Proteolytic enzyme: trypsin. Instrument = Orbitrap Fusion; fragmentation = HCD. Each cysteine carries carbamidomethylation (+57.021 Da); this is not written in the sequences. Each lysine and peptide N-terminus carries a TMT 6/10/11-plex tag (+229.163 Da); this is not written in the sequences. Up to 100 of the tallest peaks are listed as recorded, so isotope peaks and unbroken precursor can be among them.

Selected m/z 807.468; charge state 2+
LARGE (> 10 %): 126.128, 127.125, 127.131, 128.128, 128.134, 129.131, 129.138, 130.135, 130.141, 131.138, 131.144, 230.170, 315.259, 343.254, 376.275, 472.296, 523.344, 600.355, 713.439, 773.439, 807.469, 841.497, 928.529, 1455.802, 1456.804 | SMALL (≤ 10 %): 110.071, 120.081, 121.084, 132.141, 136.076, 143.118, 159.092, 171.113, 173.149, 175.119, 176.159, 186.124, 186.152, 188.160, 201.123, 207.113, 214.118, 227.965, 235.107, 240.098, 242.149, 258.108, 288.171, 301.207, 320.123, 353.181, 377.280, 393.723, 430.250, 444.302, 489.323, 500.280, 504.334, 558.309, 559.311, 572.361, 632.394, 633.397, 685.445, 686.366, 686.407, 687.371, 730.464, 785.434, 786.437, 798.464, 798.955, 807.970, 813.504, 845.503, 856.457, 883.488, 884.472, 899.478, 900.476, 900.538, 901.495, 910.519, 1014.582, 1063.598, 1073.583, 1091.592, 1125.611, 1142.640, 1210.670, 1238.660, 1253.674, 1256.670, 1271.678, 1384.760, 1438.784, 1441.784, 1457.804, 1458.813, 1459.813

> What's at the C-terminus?
Lysine, written K.

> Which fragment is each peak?
376.28: y1 +K | 523.34: y2 +F | 686.41: y3 +Y | 773.44: y4 +S | 901.50: y5 +Q | 1014.58: y6 +L | 1142.64: y7 +Q | 1271.68: y8 +E | 343.25: b1 +L | 472.30: b2 +E | 600.36: b3 +Q | 713.44: b4 +L | 841.50: b5 +Q | 928.53: b6 +S | 1091.59: b7 +Y | 1238.66: b8 +F | 883.49: y5-H2O | 884.47: y5-NH3 | 1125.61: y7-NH3 | 1253.67: y8-H2O | 910.52: b6-H2O | 1073.58: b7-H2O | 315.26: a1 | 444.30: a2 | 572.36: a3 | 685.45: a4 | 813.50: a5 | 900.54: a6 | 1063.60: a7 | 1210.67: a8 | 798.46: prec-H2O(2+) | 798.96: prec-NH3(2+) | 807.47: prec(2+) | 240.10: internal-EQ-H2O | 242.15: internal-QL | 258.11: internal-EQ | 120.08: imm. F | 136.08: imm. Y | 230.17: tag ion | 126.13: reporter | 127.13: reporter | 127.13: reporter | 128.13: reporter | 128.13: reporter | 129.13: reporter | 129.14: reporter | 130.14: reporter | 130.14: reporter | 131.14: reporter | 131.14: reporter | 121.08: imm. F iso1 | 132.14: reporter iso1 | 377.28: y1 iso1 | 807.97: prec(2+) iso1

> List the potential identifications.
1. LEQLQSYFK (99%)